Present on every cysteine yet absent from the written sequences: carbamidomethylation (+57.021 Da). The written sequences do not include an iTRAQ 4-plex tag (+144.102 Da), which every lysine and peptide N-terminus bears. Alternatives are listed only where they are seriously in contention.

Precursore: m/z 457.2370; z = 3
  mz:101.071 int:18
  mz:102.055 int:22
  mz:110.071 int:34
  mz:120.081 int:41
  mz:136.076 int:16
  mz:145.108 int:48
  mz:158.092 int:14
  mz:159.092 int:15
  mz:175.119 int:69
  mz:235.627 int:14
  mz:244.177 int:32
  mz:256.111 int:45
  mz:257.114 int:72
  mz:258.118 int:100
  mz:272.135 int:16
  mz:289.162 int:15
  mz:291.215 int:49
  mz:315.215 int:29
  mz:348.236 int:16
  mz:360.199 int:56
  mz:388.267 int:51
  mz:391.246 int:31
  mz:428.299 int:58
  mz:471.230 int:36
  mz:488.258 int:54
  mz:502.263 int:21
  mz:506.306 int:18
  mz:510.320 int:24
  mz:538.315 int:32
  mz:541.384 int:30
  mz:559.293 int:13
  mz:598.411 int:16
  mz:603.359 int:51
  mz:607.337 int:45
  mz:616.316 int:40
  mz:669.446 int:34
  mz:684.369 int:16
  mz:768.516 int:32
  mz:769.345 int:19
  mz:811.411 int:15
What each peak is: 101.071: imm(Q) | 102.055: imm(E) | 120.081: imm(F) | 145.108: intact tag | 158.092: y_1-NH3 | 175.119: y_1 | 244.177: b_1 | 272.135: y_2-NH3 | 289.162: y_2 | 360.199: y_3 | 391.246: b_2 | 471.230: y_4-NH3 | 488.258: y_4 | 510.320: a_3 | 538.315: b_3 | 559.293: y_5 | 607.337: b_4-H2O | 616.316: y_6 | 811.411: b_6
Candidate: VFFSEGAQANR 0.99
Modifications: only the fixed ones
Mass error: -1.2 ppm
Share of listed intensity explained: 46%
Cleavages seen: 9 of 10
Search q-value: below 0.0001
From protein: Methylcrotonoyl-CoA carboxylase subunit alpha, mitochondrial (Mccc1, Q99MR8)
Residues: 693-703
Order not shown by the fragments: S4-E5

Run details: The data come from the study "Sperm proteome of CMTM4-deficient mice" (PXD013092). Organism of origin: Mus musculus. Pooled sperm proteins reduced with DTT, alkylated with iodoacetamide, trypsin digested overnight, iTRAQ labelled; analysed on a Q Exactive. Experimental condition: material: sperm; itraq mix: Cmtm4 knockout and wild type. Digest: trypsin. Measurements were performed with Q Exactive as the instrument.